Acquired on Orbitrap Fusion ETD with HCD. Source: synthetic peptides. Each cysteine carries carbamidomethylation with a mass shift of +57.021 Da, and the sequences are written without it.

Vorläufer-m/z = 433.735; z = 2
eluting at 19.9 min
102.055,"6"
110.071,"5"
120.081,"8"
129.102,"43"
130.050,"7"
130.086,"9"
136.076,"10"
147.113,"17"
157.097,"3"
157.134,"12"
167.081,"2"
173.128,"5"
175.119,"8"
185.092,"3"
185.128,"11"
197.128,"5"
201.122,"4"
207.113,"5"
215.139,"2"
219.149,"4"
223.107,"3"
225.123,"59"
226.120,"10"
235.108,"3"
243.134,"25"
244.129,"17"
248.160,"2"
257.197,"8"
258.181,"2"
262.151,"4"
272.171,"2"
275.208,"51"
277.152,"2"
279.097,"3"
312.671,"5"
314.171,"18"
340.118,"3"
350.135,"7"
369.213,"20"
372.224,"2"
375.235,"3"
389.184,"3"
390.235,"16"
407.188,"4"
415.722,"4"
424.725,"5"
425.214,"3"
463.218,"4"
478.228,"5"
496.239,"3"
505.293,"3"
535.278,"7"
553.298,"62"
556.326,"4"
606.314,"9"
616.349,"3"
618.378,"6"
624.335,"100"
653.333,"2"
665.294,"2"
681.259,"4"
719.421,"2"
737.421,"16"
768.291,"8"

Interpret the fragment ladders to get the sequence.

The 2+ precursor at m/z 433.735 corresponds to a neutral mass of 865.455 Da.

y series (read from the C-terminus; start 19.018, water plus a proton):
y1 147.113: +128.095 = K
y2 275.208: +128.095 = K
y3 390.235: +115.027 = D
y4 553.298: +163.063 = Y
y5 624.335: +71.037 = A
y6 737.421: +113.086 = L/I
Subtracting the last y ion from MH+: 129.04 = tentatively E

Beginning at a proton (1.007), read the b ions from the N-terminus:
b1 130.050: +129.043 = tentatively E
b2 243.134: +113.084 = L/I
b3 314.171: +71.037 = A

Partial sequence: [129.043]LAYDKK. L is written for L/I.

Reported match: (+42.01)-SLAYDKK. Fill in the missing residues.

(+42.01)-S weighs 129.043, for the gap of 129.043.
The peptide's calculated mass is 865.455 Da.

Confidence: highly likely, 90%
Ions assigned: 102.06 = a1; 129.10 = y1-H2O; 130.05 = b1; 130.09 = y1-NH3; 136.08 = imm(Y); 147.11 = y1; 157.13 = internal-LA-CO; 185.13 = internal-LA; 207.11 = internal-AY-CO; 215.14 = a2; 225.12 = b2-H2O; 235.11 = internal-AY; 243.13 = b2; 244.13 = internal-DK; 257.20 = y2-H2O; 258.18 = y2-NH3; 275.21 = y2; 277.15 = y4++; 279.10 = internal-YD; 312.67 = y5++; 314.17 = b3; 350.14 = internal-AYD; 369.21 = y6++; 372.22 = y3-H2O; 390.24 = y3; 424.73 = p-H2O++; 463.22 = internal-LAYD; 478.23 = internal-AYDK; 553.30 = y4; 624.34 = y5; 737.42 = y6